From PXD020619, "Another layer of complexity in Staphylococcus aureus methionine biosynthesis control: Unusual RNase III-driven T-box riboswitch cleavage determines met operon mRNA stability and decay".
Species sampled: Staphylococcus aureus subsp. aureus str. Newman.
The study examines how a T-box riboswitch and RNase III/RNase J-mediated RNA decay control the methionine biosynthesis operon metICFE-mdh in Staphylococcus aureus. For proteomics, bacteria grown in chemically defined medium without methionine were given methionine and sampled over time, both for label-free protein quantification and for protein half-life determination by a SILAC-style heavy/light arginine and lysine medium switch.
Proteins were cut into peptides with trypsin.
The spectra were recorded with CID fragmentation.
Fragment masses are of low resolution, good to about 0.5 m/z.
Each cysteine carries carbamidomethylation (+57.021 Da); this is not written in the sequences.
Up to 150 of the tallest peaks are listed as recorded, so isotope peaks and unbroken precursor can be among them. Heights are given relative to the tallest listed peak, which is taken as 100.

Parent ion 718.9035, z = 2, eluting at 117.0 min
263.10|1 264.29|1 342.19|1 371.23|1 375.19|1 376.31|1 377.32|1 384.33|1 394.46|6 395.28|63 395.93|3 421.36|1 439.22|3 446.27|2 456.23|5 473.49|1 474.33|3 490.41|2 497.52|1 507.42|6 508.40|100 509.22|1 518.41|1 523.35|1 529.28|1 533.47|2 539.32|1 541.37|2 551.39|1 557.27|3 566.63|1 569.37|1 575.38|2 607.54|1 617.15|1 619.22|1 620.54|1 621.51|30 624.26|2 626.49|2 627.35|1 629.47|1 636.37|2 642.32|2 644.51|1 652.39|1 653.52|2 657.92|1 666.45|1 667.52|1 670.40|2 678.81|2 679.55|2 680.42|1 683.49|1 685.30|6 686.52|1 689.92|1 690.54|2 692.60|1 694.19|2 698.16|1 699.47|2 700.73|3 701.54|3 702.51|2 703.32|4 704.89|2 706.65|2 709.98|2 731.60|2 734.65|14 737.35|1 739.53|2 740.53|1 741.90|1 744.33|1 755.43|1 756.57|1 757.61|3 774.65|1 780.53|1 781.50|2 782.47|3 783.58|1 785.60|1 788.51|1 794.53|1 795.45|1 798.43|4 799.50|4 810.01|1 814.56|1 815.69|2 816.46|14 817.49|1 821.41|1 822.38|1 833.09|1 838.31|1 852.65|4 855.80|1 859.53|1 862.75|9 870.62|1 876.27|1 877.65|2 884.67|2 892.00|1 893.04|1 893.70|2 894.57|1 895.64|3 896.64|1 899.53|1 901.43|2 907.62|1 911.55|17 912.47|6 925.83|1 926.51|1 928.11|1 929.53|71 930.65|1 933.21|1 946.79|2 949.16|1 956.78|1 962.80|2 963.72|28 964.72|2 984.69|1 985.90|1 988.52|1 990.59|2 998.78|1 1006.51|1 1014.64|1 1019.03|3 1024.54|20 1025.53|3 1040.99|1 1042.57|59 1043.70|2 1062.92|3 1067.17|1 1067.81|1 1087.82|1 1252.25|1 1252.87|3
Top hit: GDDSVTQLILPIR(+10) 99%
Mods: a heavy SILAC label on R13 | Theoretical neutral mass: 1435.7910 Da | Precursor mass error: +1.0 ppm | Intensity explained: 71% | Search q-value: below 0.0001 | Measured neutral mass: 1435.792 Da | Order not fixed by the main ion series: G1-V5, P11-I12
Fragment assignments: 395.28 y3, 446.27 a5, 456.23 b5-H2O, 474.33 b5, 508.40 y4, 509.22 y4 13C, 557.27 b6-H2O, 621.51 y5, 685.30 b7-H2O, 703.32 b7, 709.98 prec-H2O++, 734.65 y6, 798.43 b8-H2O, 816.46 b8, 817.49 b8 13C, 862.75 y7, 911.55 b9-H2O, 929.53 b9, 930.65 b9 13C, 963.72 y8, 964.72 y8 13C, 1024.54 b10-H2O, 1042.57 b10, 1043.70 b10 13C, 1252.87 b12